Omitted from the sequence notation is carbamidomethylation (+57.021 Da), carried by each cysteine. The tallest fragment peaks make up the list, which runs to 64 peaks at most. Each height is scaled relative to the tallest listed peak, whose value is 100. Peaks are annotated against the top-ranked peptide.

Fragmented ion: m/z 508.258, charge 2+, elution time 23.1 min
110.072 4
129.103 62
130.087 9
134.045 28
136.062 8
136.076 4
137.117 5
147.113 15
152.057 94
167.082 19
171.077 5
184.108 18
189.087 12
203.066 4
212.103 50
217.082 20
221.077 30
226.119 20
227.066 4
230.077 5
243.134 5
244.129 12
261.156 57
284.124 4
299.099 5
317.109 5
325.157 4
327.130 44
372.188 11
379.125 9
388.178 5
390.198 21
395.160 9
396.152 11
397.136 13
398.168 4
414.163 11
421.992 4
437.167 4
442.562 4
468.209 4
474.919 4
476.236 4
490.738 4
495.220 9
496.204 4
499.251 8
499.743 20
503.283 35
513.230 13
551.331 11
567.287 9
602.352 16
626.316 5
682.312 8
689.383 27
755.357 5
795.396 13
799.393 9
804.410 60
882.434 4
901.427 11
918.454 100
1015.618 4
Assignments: 147.11 y1, 261.16 y2, 390.20 y3, 503.28 y4, 602.35 y5, 689.38 y6, 804.41 y7, 918.45 y8, 212.10 b2, 327.13 b3, 414.16 b4, 513.23 b5, 626.32 b6, 755.36 b7, 129.10 y1-H2O, 130.09 y1-NH3, 244.13 y2-NH3, 372.19 y3-H2O, 901.43 y8-NH3, 396.15 b4-H2O, 397.14 b4-NH3, 495.22 b5-H2O, 496.20 b5-NH3, 184.11 a2, 499.25 parent-H2O^2, 499.74 parent-NH3^2, 203.07 int. DS, 230.08 int. ND, 243.13 int. LE, 299.10 int. NDS-H2O, 317.11 int. NDS
Call: PNDSVLENK
Reliability: confident
Other candidates: -
Monoisotopic mass: 1014.4982 Da | Matched intensity: 64% | Backbone bonds with an ion: 8 of 8 | Protein match: Nuclear autoantigenic sperm protein (NASP, P49321) | Protein positions: 494-502 | Species: Homo sapiens | Observed mass: 1014.501 Da | Order not shown by the fragments: none

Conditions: The specimen is from Homo sapiens. Experimental condition: strain: SH-SY5Y; material: cells; genotype: tetracycline-inducible TrkA expression, induced; treatment: NGF, unstimulated control (SILAC mix); method: Q Exactive, triple SILAC labelling; extract: phosphopeptides, SCX fractionation and TiO2 enrichment; silac time points: 0, 10, 45 min; fraction: SCX S07_S08. Fragmentation: HCD.